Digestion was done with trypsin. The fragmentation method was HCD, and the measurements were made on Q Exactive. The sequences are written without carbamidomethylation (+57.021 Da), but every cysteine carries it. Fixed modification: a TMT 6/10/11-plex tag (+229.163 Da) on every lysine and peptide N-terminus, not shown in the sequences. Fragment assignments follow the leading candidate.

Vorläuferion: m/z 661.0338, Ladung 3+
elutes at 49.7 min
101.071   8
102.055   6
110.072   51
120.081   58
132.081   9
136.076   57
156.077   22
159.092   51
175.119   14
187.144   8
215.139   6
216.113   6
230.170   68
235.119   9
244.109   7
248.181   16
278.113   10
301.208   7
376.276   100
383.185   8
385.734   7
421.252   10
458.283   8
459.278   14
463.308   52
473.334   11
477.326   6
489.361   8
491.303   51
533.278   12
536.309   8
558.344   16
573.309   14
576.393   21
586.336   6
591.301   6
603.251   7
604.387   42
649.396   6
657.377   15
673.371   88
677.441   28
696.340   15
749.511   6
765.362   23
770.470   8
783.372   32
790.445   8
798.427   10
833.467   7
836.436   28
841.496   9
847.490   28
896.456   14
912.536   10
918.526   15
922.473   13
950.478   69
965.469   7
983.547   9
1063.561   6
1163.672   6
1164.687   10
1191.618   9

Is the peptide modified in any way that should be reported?
No modifications to list.

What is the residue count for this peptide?
14 residues long.

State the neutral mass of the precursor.
Evaluating 3 × (m/z − 1.00728) gives 1980.080 Da.

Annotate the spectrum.
376.276 is y1, 491.303 is y2, 604.387 is y3, 847.490 is y5, 918.526 is y6, 301.208 is b1, 459.278 is b3, 558.344 is b4, 673.371 is b5, 836.436 is b6, 950.478 is b7, 1063.561 is b8, 1191.618 is b10, 216.113 is internal-GW-CO, 244.109 is internal-GW, 278.113 is internal-YN, 136.076 is Imm-Y, 159.092 is Imm-W, 230.170 is intact tag

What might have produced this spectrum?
{"AGTVDYNIAGWLDK": "99%"}

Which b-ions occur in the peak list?
b1, b3, b4, b5, b6, b7, b8 and b10.

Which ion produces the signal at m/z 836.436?
The annotation at m/z 836.436 is b6, which stands for the first 6 residues (AGTVDY), charge 1+.

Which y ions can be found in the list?
y1, y2, y3, y5 and y6.